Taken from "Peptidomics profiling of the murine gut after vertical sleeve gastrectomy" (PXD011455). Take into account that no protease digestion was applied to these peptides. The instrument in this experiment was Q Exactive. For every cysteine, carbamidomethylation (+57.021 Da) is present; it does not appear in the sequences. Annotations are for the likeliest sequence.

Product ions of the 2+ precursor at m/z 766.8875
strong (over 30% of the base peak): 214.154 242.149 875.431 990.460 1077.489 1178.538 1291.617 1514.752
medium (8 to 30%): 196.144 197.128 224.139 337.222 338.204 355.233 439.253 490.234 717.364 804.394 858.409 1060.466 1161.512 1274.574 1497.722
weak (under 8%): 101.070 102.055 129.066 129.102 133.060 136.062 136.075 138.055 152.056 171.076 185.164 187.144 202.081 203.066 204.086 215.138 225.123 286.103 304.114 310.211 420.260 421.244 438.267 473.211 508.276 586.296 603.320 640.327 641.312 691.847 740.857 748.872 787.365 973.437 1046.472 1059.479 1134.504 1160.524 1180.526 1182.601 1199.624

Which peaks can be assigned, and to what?
133.060 is y1 +N, 490.234 is y4 +RNS, 603.320 is y5 +I, 717.364 is y6 +N, 804.394 is y7 +S, 875.431 is y8 +A, 990.460 is y9 +D, 1077.489 is y10 +S, 1178.538 is y11 +T, 1291.617 is y12 +I, 242.149 is b2 +QL, 355.233 is b3 +I, 1199.624 is b11, 202.081 is y2-18, 203.066 is y2-17, 473.211 is y4-17, 586.296 is y5-17, 787.365 is y7-17, 858.409 is y8-17, 973.437 is y9-17, 1059.479 is y10-18, 1060.466 is y10-17, 1160.524 is y11-18, 1161.512 is y11-17, 224.139 is b2-18, 225.123 is b2-17, 337.222 is b3-18, 338.204 is b3-17, 438.267 is b4-18, 439.253 is b4-17, 640.327 is b6-18, 641.312 is b6-17, 1182.601 is b11-17, 691.847 is b13-18^2, 101.070 is a1, 214.154 is a2, 187.144 is internal IT-28, 197.128 is internal IT-18, 215.138 is internal IT, 286.103 is internal TSD-18, 304.114 is internal TSD

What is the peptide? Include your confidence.
QLITSDASNIRNSN
Match probability: 0.99

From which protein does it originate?
Pancreatic triacylglycerol lipase (Pnlip, Q6P8U6), residues 67 to 80 (shared; other genes: 1).

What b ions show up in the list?
b2, b3 and b11.

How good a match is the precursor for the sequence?
Computed m/z 766.8868, giving +0.9 ppm error.